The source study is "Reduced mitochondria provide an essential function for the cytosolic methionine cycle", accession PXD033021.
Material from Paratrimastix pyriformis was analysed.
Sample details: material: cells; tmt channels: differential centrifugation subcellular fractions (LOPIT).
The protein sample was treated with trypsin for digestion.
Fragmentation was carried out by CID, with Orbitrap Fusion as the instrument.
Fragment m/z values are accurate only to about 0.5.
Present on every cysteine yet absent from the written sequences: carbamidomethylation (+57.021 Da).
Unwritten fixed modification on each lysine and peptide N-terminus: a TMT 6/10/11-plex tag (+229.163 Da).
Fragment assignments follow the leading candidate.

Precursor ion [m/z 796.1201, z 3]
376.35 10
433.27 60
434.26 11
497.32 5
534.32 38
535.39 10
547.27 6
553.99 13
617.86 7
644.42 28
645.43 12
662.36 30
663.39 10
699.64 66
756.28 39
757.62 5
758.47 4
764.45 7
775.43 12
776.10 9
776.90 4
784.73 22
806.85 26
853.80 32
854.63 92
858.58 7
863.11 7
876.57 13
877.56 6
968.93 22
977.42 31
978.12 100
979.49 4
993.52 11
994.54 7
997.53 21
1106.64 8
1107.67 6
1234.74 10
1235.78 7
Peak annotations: 699.64 = b10++ | 433.27 = y2 | 756.28 = b11++ | 534.32 = y3 | 977.42 = b15++ | 662.36 = y4 | 644.42 = b4 | 806.85 = b12++ | 997.53 = b16-H2O++ or b16-NH3++ | 553.99 = b8++ | 876.57 = y6 | 645.43 = b4 isotope | 775.43 = y5 | 434.26 = y2 isotope | 993.52 = b7 | 663.39 = y4 isotope | 1234.74 = b9 | 535.39 = y3 isotope | 376.35 = y1 | 1106.64 = b8 | 858.58 = y6-H2O | 994.54 = b7 isotope | 1235.78 = b9 isotope | 617.86 = b9++ | 547.27 = b3 | 1107.67 = b8 isotope | 877.56 = y6 isotope | 497.32 = b7++ | 757.62 = y5-H2O
Putative peptide: VFAPYGEIQYITLQTGK
Confidence in the match: 0.99
Other candidates: none
Modified residues: only the fixed ones | Precursor mass error: +1.5 ppm | Share of listed intensity explained: 63% | Backbone bonds with an ion: 12 of 16 | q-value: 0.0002 | Source protein: RRM domain-containing protein (PAPYR_3030, A0ABQ8UNL8) | Location: 426-442 | Organism: Paratrimastix pyriformis | Observed mass: 2385.338 Da